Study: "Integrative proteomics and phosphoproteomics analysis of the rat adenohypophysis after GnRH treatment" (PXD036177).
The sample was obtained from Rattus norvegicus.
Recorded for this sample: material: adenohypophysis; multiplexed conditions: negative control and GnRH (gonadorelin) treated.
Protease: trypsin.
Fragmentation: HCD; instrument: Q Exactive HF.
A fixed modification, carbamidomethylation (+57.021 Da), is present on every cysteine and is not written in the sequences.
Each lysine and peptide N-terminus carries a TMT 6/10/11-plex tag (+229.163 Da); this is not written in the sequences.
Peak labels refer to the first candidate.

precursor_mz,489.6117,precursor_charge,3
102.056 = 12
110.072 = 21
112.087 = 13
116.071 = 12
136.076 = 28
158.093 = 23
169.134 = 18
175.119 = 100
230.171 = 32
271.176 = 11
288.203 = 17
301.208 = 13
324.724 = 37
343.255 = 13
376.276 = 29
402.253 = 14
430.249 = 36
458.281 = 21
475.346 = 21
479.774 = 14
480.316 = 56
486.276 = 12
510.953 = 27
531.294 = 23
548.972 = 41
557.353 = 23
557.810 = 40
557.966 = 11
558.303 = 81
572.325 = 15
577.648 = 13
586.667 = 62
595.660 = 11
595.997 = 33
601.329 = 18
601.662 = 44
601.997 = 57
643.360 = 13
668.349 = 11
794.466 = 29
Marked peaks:
mz,ion
175.119,y1
288.203,y2
402.253,y3
531.294,y4
668.349,y5
458.281,b2
557.353,b3
158.093,y1-17
271.176,y2-17
102.056,Imm-E
110.072,Imm-H
112.087,Imm-R-17
230.171,intact tag
Candidate: DLVIEHENLR
Estimated probability: 95%
Also possible: none found
Mods: only the fixed ones
Explained intensity: 29%
Backbone bonds with an ion: 7 of 9
From protein: GRIP and coiled-coil domain-containing protein 2 (Gcc2, D3ZZL9)
Residues: 890-899